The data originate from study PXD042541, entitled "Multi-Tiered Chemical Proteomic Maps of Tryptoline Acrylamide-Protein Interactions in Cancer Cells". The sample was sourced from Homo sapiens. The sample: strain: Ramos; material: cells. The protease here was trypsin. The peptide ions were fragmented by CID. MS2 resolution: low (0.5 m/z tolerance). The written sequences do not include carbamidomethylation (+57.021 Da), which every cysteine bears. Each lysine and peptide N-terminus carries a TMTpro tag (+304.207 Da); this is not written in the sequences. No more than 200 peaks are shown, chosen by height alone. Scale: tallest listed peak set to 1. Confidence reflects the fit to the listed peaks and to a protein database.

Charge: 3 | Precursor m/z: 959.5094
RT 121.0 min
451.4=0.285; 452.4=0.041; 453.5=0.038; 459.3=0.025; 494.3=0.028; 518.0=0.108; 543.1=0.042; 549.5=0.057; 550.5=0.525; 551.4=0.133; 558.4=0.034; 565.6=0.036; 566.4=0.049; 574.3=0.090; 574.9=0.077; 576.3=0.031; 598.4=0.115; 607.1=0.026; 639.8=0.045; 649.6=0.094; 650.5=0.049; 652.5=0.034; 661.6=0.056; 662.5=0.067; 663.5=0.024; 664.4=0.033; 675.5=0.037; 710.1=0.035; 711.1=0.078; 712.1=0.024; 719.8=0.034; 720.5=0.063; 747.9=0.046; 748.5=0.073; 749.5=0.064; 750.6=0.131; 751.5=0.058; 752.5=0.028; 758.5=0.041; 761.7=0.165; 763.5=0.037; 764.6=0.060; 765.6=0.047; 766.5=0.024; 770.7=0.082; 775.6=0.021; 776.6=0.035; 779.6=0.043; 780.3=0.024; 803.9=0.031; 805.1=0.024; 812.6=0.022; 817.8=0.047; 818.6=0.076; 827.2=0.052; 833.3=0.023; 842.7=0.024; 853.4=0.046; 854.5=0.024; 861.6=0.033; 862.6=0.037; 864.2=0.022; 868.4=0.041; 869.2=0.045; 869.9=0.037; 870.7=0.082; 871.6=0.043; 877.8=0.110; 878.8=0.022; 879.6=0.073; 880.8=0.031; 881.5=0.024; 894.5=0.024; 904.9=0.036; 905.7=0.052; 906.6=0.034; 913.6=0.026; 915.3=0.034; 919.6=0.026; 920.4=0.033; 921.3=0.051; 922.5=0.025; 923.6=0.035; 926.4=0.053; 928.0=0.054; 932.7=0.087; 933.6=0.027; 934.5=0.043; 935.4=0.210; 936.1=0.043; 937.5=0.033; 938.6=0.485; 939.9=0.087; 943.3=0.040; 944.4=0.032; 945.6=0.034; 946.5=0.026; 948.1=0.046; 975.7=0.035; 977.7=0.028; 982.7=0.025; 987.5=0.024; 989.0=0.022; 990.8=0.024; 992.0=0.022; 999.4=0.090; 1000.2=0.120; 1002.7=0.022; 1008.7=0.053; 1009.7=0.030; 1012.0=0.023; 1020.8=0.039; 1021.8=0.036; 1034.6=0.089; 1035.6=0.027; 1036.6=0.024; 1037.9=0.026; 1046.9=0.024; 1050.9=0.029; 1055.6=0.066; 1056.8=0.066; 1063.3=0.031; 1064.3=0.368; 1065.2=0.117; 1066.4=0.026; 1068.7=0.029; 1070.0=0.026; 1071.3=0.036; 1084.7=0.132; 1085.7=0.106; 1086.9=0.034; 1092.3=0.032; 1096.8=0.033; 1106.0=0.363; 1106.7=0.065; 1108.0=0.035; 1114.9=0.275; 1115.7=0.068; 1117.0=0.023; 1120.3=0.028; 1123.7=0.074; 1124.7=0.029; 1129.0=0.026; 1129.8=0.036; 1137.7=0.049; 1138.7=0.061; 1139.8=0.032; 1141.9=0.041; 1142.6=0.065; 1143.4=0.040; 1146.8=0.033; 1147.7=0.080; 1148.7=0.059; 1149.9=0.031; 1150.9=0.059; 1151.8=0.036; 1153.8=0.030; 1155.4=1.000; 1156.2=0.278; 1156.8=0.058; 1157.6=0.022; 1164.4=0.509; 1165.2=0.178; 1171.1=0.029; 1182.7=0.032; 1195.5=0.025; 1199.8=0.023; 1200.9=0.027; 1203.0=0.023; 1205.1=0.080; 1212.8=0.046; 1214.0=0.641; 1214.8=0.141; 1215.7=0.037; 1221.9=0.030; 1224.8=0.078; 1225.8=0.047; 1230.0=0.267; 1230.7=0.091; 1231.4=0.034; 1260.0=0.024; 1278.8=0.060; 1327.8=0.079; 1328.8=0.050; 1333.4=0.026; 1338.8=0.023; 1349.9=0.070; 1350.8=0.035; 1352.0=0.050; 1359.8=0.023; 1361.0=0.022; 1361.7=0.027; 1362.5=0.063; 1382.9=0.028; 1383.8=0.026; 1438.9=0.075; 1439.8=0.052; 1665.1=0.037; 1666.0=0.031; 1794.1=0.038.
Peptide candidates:
* WFHFNDSTVTLTDEETVVK 99%
Mods: only the fixed ones; Molecular formula: C119[13C]14H200N26[15N]4O40; Calculated mass: 2875.4889 Da; Share of listed intensity explained: 38%; Cleavages seen: 9 of 18; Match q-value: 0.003; From protein: Ubiquitin carboxyl-terminal hydrolase 3 (USP3, Q9Y6I4); Protein positions: 482-500; Protein's organism: Homo sapiens; Precursor neutral mass: 2875.506 Da
Fragment annotation: 451.4 y1, 452.4 y1 isotope, 550.5 y2, 551.4 y2 isotope, 649.6 y3, 650.5 y3 isotope, 750.6 y4, 751.5 y4 isotope, 761.7 b10-H2O(2+), 770.7 b10(2+), 877.8 b12(2+), 879.6 y5, 935.4 b13(2+), 999.4 b14(2+), 1064.3 b15(2+), 1106.0 b16-H2O(2+) or b16-NH3(2+), 1114.9 b16(2+), 1155.4 b17-H2O(2+), 1164.4 b17(2+), 1205.1 b18-H2O(2+) or b18-NH3(2+), 1214.0 b18(2+), 1224.8 y8, 1225.8 y8 isotope